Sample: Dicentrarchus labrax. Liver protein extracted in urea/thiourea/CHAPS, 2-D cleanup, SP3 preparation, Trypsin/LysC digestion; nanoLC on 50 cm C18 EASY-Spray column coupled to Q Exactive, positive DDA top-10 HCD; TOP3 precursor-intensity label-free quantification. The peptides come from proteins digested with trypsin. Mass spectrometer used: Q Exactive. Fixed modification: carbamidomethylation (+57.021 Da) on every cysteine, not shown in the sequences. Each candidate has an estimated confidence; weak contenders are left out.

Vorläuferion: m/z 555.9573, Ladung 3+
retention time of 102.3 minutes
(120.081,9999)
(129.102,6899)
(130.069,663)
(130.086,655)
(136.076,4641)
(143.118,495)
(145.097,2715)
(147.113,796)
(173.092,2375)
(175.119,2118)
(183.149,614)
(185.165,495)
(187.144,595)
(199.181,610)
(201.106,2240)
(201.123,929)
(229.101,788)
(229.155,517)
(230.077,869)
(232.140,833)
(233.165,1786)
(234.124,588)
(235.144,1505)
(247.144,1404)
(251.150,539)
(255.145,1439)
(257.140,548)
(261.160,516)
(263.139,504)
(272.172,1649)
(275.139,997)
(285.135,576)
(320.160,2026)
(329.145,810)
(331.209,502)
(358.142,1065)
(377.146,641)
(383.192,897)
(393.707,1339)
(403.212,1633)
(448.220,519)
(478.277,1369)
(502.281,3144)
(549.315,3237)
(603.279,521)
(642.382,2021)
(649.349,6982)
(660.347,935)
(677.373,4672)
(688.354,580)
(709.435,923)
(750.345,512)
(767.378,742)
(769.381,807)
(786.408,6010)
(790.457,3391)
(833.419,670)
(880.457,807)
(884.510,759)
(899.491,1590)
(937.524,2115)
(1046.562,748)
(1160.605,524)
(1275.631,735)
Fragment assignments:
| m/z | ion |
|---|---|
| 120.081 | Imm-F |
| 136.076 | Imm-Y |
| 175.119 | y1 |
| 201.106 | int(MP-CO) |
| 229.101 | int(MP) |
| 230.077 | int(DN) |
| 233.165 | int(FL-CO) |
| 235.144 | int(YV-CO) |
| 247.144 | int(FV) |
| 251.150 | int(LH) |
| 255.145 | y2-NH3 |
| 257.140 | int(HF-CO) |
| 261.160 | int(FL) |
| 263.139 | int(YV) |
| 272.172 | y2 |
| 275.139 | b2-NH3 |
| 285.135 | int(HF) |
| 329.145 | int(VDN) |
| 377.146 | int(DNF) |
| 393.707 | y6 2+ |
| 403.212 | y3 |
| 502.281 | y4 |
| 603.279 | b5-NH3 |
| 649.349 | y5 |
| 750.345 | b6-NH3 |
| 767.378 | b6 |
| 769.381 | y12 2+ |
| 786.408 | y6 |
| 880.457 | b7 |
| 899.491 | y7 |
| 1046.562 | y8 |
| 1160.605 | y9 |
| 1275.631 | y10 |
Suggested sequence: KYVDNFLHFVMPR, 0.99
Formula: C79H116N20O18S; Intensity explained: 57%; Backbone bonds with an ion: 11 of 12; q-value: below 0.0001; Order not shown by the fragments: Y2-V3